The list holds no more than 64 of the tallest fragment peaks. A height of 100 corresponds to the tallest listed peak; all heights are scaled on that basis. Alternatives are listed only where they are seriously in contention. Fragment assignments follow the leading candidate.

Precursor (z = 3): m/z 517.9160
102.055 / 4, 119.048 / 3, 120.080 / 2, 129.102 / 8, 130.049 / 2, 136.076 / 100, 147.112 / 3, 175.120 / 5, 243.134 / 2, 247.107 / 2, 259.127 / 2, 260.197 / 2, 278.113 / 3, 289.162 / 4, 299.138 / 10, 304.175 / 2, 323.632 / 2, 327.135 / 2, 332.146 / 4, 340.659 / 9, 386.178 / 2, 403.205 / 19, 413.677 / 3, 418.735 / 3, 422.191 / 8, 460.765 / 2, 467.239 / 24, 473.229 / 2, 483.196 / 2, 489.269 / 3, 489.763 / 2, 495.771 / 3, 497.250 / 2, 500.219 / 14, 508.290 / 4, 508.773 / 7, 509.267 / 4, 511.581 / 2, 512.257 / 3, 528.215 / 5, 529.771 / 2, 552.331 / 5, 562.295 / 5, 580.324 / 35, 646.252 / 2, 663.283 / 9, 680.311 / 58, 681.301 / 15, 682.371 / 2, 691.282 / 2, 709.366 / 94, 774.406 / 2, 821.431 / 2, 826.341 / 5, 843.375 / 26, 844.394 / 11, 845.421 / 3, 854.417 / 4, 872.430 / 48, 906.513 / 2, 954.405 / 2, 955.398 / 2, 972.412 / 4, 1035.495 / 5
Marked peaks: 175.120 [y1 +R]; 289.162 [y2 +N]; 403.205 [y3 +N]; 259.127 [y4++ +N]; 680.311 [y5 +Y]; 340.659 [y5++]; 843.375 [y6 +Y]; 422.191 [y6++]; 972.412 [y7 +E]; 304.175 [b2 +RF]; 467.239 [b3 +Y]; 580.324 [b4 +L]; 709.366 [b5 +E]; 872.430 [b6 +Y]; 1035.495 [b7 +Y]; 386.178 [y3-NH3]; 500.219 [y4-NH3]; 663.283 [y5-NH3]; 332.146 [y5-NH3++]; 826.341 [y6-NH3]; 413.677 [y6-NH3++]; 954.405 [y7-H2O]; 955.398 [y7-NH3]; 854.417 [b6-H2O]; 552.331 [a4]; 243.134 [internal LE]; 278.113 [internal YN]; 299.138 [internal YY-CO]; 327.135 [internal YY]; 102.055 [E immonium]; 120.080 [F immonium]; 136.076 [Y immonium]
Proposed peptides:
1. RFYLEYYNNNR | 99%
Mods: none; Molecular formula: C71H98N20O20; Precursor error: -0.3 ppm; Explained intensity: 82%; Backbone bonds with an ion: 9 of 10; Order not fixed by the main ion series: R1-F2

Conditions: Recorded for this sample: run type: standard. Frag. method: HCD. Sample: chemically synthesised peptides.